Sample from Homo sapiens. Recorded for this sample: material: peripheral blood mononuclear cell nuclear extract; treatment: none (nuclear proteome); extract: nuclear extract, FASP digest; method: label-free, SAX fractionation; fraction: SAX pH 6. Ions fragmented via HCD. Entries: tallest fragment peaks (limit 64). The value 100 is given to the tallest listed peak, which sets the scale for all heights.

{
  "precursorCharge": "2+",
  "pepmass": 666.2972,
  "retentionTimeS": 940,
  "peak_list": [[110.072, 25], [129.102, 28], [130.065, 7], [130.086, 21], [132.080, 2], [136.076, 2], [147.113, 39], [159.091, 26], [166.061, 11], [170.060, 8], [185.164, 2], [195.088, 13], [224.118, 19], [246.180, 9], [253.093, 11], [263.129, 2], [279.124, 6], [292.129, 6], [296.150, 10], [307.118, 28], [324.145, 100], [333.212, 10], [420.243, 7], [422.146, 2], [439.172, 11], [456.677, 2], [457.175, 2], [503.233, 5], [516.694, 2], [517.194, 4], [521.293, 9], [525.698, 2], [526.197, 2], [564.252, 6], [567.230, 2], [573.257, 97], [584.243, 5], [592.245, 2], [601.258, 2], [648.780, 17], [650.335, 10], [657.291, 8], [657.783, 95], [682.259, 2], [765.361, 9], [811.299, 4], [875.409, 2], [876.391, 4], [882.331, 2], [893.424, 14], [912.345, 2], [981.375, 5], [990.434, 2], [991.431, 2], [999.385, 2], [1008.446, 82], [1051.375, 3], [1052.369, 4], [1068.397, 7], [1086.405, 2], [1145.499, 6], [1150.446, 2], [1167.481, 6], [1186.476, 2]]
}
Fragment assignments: 147.113 y1 | 246.180 y2 | 333.212 y3 | 420.243 y4 | 521.293 y5 | 650.335 y6 | 765.361 y7 | 893.424 y8 | 1008.446 y9 | 1145.499 y10 | 573.257 y10(2+) | 324.145 b2 | 439.172 b3 | 567.230 b4 | 682.259 b5 | 811.299 b6 | 912.345 b7 | 456.677 b7(2+) | 999.385 b8 | 1086.405 b9 | 129.102 y1-H2O | 130.086 y1-NH3 | 875.409 y8-H2O | 876.391 y8-NH3 | 990.434 y9-H2O | 564.252 y10-H2O(2+) | 981.375 b8-H2O | 1068.397 b9-H2O | 1167.481 b10-H2O | 584.243 b10-H2O(2+) | 296.150 a2 | 657.291 precursor-H2O(2+) | 657.783 precursor-NH3(2+) | 253.093 int HD | 110.072 H immonium | 159.091 W immonium | 991.431 y9-H2O iso1
Top candidate: WHDQDETSSVK
ID confidence: 99%
Modified residues: none | Elemental formula: C56H82N16O22 | Error: +0.7 ppm | Share of listed intensity explained: 81% | From protein: La-related protein 1 (LARP1, Q6PKG0) | Organism: Homo sapiens | Precursor neutral mass: 1330.580 Da